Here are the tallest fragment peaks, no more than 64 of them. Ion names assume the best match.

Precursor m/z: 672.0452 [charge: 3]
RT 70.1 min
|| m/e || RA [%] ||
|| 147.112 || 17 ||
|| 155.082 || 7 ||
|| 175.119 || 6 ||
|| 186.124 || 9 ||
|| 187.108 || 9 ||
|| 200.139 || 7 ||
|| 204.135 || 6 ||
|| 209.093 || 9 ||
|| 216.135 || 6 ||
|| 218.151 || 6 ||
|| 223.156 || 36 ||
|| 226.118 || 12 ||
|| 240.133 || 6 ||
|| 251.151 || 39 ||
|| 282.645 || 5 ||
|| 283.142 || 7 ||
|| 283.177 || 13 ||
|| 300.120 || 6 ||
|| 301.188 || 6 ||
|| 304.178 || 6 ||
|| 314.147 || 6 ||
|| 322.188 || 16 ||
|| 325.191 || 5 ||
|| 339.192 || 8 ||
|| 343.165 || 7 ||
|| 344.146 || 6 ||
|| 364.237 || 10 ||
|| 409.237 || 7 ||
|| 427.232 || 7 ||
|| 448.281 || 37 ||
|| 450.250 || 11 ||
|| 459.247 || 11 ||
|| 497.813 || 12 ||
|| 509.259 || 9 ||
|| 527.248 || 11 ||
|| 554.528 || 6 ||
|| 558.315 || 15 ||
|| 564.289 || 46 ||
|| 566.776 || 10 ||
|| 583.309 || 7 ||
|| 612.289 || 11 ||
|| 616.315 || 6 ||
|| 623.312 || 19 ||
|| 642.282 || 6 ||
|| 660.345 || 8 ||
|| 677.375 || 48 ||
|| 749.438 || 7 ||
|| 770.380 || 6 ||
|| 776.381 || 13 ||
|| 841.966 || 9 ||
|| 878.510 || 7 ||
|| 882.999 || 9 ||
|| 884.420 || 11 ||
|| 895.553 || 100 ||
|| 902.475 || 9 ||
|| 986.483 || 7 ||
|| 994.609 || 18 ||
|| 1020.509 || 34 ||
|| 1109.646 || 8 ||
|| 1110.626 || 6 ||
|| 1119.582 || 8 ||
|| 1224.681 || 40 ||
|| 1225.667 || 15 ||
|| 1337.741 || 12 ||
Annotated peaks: 147.112 = y1 +K; 895.553 = y7; 448.281 = y7²⁺; 994.609 = y8 +V; 497.813 = y8²⁺; 1109.646 = y9 +D; 1224.681 = y10 +D; 1337.741 = y11 +I; 251.151 = b2 +HL; 322.188 = b3 +A; 450.250 = b4 +Q; 564.289 = b5 +N; 282.645 = b5²⁺; 677.375 = b6 +L; 339.192 = b6²⁺; 1020.509 = b9 +IDD; 1119.582 = b10 +V; 878.510 = y7-NH3; 304.178 = b3-H2O; 660.345 = b6-NH3; 223.156 = a2; 314.147 = int. AQN; 344.146 = int. IDD; 427.232 = int. LAQN
Peptide: HLAQNLIDDVPVRPLWK
Assignment confidence: confident
Close rivals: nothing close
Elemental formula: C93H148N26O24 | Cleavages seen: 10 of 16 | Protein match: Transient receptor potential cation channel subfamily M member 7 (Trpm7, Q923J1) | Position in protein: 1273-1289 | Stretches of unproven order: H1-L2, P11-W16

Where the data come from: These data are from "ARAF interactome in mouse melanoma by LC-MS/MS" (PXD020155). Sample: Mus musculus. Conditions of this sample: strain: NRAS-mutated mouse melanoma cells; material: cultured melanoma cells; medium: HAM F-12 with 10% fetal bovine serum; extract: anti-ARAF immunoprecipitation, on-bead tryptic digest. Cleaved with trypsin. These are HCD spectra acquired on Q Exactive HF-X.